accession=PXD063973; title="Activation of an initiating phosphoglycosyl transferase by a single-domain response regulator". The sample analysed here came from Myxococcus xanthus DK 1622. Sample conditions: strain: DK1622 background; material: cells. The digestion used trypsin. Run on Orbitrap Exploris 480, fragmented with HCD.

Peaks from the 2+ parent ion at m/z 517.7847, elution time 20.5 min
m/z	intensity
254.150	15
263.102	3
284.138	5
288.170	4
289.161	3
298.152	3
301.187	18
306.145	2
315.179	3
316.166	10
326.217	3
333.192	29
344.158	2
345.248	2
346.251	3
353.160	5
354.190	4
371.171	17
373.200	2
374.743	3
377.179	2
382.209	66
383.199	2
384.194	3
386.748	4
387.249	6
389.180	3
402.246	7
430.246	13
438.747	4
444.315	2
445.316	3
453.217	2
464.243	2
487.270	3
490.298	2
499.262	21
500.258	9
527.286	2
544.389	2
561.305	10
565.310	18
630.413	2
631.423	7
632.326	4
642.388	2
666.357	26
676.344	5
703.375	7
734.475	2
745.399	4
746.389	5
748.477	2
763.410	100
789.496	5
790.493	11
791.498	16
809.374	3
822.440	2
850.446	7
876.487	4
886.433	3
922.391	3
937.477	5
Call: ASLPTYLNR
Conf.: high
Mods: none
Monoisotopic mass: 1033.5556 Da
Precursor mass error: -0.8 ppm
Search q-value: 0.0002
Species: Myxococcus xanthus
Assignments:
254.150	15	b3-H2O+
263.102	3	unassigned
284.138	5	unassigned
288.170	4	unassigned
289.161	3	y2+
298.152	3	unassigned
301.187	18	unassigned
306.145	2	unassigned
315.179	3	unassigned
316.166	10	unassigned
326.217	3	unassigned
333.192	29	unassigned
344.158	2	unassigned
345.248	2	unassigned
346.251	3	unassigned
353.160	5	unassigned
354.190	4	unassigned
371.171	17	unassigned
373.200	2	y6-H2O++
374.743	3	unassigned
377.179	2	unassigned
382.209	66	y6++
383.199	2	unassigned
384.194	3	unassigned
386.748	4	unassigned
387.249	6	unassigned
389.180	3	unassigned
402.246	7	y3+
430.246	13	unassigned
438.747	4	y7++
444.315	2	unassigned
445.316	3	unassigned
453.217	2	unassigned
464.243	2	unassigned
487.270	3	unassigned
490.298	2	unassigned
499.262	21	unassigned
500.258	9	unassigned
527.286	2	unassigned
544.389	2	unassigned
561.305	10	unassigned
565.310	18	y4+
630.413	2	unassigned
631.423	7	unassigned
632.326	4	unassigned
642.388	2	unassigned
666.357	26	y5+
676.344	5	unassigned
703.375	7	unassigned
734.475	2	unassigned
745.399	4	y6-H2O+
746.389	5	y6-NH3+
748.477	2	unassigned
763.410	100	y6+
789.496	5	unassigned
790.493	11	unassigned
791.498	16	unassigned
809.374	3	unassigned
822.440	2	unassigned
850.446	7	unassigned
876.487	4	y7+
886.433	3	unassigned
922.391	3	unassigned
937.477	5	unassigned
Likely also present: VSFAAPYPGK [z=2] - 301.187 is y3+, 561.305 is y5+, 703.375 is y7+, 850.446 is y8+, 937.477 is y9+